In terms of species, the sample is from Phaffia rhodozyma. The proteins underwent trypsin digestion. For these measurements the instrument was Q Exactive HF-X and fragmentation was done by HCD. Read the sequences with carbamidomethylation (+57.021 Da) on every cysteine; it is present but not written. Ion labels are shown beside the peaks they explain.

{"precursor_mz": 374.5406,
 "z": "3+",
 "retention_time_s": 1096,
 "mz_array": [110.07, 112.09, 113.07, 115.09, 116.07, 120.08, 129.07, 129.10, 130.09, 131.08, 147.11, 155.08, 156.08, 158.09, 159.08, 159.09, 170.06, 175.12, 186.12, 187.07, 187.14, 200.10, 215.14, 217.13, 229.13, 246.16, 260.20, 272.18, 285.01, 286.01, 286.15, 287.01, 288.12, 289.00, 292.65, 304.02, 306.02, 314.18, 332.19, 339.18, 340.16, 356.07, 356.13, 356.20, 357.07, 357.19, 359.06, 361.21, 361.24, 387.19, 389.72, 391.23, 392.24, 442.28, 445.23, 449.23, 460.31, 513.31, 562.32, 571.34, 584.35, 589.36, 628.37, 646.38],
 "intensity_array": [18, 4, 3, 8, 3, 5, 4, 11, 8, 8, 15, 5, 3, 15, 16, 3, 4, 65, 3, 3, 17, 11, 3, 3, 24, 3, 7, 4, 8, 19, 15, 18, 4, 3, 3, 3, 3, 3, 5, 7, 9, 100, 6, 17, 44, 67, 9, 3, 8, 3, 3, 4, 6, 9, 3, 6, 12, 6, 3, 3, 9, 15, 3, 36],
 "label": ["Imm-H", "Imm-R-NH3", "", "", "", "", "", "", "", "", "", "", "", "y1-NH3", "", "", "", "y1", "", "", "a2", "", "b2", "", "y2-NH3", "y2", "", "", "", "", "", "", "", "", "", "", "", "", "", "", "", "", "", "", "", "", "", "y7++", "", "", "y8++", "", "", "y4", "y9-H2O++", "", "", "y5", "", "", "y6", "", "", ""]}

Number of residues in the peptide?
It has 11 residues.

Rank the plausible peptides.
TLEGHAAPVAR
Assignment confidence: 99%
Looks chimeric with: TGEVTLK, 2+, precursor 374.22. Ions: 147.11 y1; 159.08 b2; 260.20 y2; 288.12 b3; 361.24 y3; 387.19 b4; 460.31 y4; 589.36 y5; 646.38 y6